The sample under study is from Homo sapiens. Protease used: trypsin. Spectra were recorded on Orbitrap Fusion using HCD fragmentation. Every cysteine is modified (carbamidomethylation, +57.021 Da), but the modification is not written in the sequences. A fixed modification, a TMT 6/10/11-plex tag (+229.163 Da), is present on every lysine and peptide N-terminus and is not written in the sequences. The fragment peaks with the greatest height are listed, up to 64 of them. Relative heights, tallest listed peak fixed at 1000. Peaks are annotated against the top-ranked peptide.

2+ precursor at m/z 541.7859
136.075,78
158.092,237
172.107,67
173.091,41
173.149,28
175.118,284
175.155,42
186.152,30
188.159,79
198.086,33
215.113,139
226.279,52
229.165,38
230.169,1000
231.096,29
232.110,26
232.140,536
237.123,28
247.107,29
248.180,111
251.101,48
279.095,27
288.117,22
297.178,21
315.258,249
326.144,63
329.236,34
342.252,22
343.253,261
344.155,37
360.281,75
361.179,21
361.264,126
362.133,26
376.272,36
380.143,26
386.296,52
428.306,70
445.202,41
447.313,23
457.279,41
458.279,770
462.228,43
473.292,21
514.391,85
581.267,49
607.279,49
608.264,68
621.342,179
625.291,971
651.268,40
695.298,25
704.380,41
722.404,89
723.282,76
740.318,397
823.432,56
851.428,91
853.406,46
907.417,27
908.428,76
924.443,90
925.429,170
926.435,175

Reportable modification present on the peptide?
Yes, specifically deamidation on N2.

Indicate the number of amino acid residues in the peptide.
The peptide has 7 residues.

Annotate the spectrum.
175.118 y1 +R
232.140 y2 +G
361.179 y3 +E
462.228 y4 +T
625.291 y5 +Y
740.318 y6 +N(deam)
343.253 b1 +I
458.279 b2 +N(deam)
621.342 b3 +Y
851.428 b5 +TE
158.092 y1-NH3
215.113 y2-NH3
344.155 y3-NH3
445.202 y4-NH3
607.279 y5-H2O
608.264 y5-NH3
704.380 b4-H2O
315.258 a1
823.432 a5
231.096 int. TE
251.101 int. N(deam)Y-CO
279.095 int. N(deam)Y
288.117 int. TEG
362.133 int. N(deam)YT-H2O
380.143 int. N(deam)YT
136.075 Y immonium
230.169 tag ion

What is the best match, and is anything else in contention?
IN(deam)YTEGR [99%]

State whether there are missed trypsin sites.
Zero missed sites.

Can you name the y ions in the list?
y1, y2, y3, y4, y5 and y6.

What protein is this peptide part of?
Glucose-6-phosphate isomerase (GPI, P06744), residues 90 to 96.

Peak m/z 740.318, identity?
The peak at m/z 740.318 comes from y6, that is, the last 6 residues (NYTEGR), charge 1+.